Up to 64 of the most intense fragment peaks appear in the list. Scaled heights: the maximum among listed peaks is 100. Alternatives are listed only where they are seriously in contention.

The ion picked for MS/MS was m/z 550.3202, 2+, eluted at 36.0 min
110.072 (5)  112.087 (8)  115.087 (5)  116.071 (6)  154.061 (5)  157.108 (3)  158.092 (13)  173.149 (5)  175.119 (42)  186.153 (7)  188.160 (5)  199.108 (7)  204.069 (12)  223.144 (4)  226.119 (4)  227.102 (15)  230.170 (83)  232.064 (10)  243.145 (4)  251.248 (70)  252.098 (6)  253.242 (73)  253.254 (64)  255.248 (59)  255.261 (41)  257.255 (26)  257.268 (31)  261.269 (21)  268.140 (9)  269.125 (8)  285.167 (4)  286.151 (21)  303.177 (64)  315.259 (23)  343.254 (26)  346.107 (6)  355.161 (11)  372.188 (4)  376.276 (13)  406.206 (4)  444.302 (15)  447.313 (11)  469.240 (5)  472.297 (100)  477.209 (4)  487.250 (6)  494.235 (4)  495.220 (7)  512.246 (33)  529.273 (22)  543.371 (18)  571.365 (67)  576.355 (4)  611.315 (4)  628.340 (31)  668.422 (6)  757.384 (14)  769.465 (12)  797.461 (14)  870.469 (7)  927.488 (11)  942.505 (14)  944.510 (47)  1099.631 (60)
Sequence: (tmt)-IEVPEQR
Confidence: very high
Also possible: -
Chemical formula: C45[13C]4H83N12[15N]O15
Monoisotopic mass: 1098.6236 Da
Backbone bonds with an ion: 6 of 6
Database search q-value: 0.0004
Measured neutral mass: 1098.626 Da
Residues the ladder does not order: none
Identified fragments:
- imm R-NH3, 112.087
- y1-H2O, 157.108
- y1-NH3, 158.092
- y1, 175.119
- whole tag, 230.170
- y2-H2O, 285.167
- y2-NH3, 286.151
- y2, 303.177
- a1, 315.259
- b1, 343.254
- internal PEQ, 355.161
- a2, 444.302
- b2, 472.297
- y4-NH3, 512.246
- y4, 529.273
- a3, 543.371
- b3, 571.365
- y5-NH3, 611.315
- y5, 628.340
- b4, 668.422
- y6, 757.384
- a5, 769.465
- b5, 797.461
- precursor, 1099.631

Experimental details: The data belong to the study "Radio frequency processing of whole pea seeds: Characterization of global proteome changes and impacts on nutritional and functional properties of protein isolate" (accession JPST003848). Organism(s): Lathyrus oleraceus subsp. oleraceus. Experimental condition: material: seed protein isolate. Digestion of the proteins employed trypsin. Which instrument? Q Exactive.